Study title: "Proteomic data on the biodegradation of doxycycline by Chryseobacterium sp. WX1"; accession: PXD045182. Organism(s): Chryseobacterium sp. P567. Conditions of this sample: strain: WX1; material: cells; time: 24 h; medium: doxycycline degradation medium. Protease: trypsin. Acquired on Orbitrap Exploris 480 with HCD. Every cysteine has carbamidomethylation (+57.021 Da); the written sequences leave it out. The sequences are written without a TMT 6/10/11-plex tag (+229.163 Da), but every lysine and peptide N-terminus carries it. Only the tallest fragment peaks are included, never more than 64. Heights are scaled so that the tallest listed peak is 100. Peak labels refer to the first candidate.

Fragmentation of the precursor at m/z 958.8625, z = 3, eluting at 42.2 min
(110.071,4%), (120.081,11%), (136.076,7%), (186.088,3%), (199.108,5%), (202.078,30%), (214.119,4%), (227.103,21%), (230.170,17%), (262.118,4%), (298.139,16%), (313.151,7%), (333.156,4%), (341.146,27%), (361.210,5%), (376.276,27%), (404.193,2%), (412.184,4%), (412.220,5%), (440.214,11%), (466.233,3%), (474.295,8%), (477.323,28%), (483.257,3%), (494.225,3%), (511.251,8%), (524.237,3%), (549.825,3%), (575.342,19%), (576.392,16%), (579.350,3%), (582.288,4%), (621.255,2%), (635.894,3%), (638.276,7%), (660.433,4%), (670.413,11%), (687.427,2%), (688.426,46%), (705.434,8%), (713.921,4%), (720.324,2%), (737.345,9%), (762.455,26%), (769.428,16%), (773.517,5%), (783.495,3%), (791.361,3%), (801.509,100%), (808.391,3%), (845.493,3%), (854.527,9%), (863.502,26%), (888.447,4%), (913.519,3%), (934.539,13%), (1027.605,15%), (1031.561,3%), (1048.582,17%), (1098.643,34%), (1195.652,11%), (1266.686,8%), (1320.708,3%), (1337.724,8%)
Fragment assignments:
376.276  y1+ +K
477.323  y2+ +T
576.392  y3+ +V
705.434  y4+ +E
762.455  y5+ +G
863.502  y6+ +T
934.539  y7+ +A
1048.582  y8+ +N
1195.652  y9+ +F
1266.686  y10+ +A
1337.724  y11+ +A
361.210  b1+ +M
474.295  b2+ +I
575.342  b3+ +T
688.426  b4+ +I
801.509  b5+ +I
1027.605  b7+ +PE
1098.643  b8+ +A
687.427  y4-H2O+
845.493  y6-H2O+
1031.561  y8-NH3+
1320.708  y11-NH3+
670.413  b4-H2O+
783.495  b5-H2O+
660.433  a4+
773.517  a5+
186.088  internal-NA
199.108  internal-PE-CO
214.119  internal-NV
227.103  internal-PE
262.118  internal-FN
298.139  internal-PEA
333.156  internal-AFN
341.146  internal-PEN
404.193  internal-AAFN
412.184  internal-APEN
440.214  internal-PENV
511.251  internal-PENVA
524.237  internal-PEAPE
582.288  internal-PENVAA
638.276  internal-PEAPEN
120.081  imm F
230.170  cleaved tag
Best candidate: MITIIPEAPENVAAFNATGEVTK 99%
Modifications: only the fixed ones; Molecular formula: C123[13C]8H214N28[15N]2O39S; Calculated mass: 2873.5614 Da; Mass error: +1.5 ppm; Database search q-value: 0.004; Order not fixed by the main ion series: P6-E7, P9-V12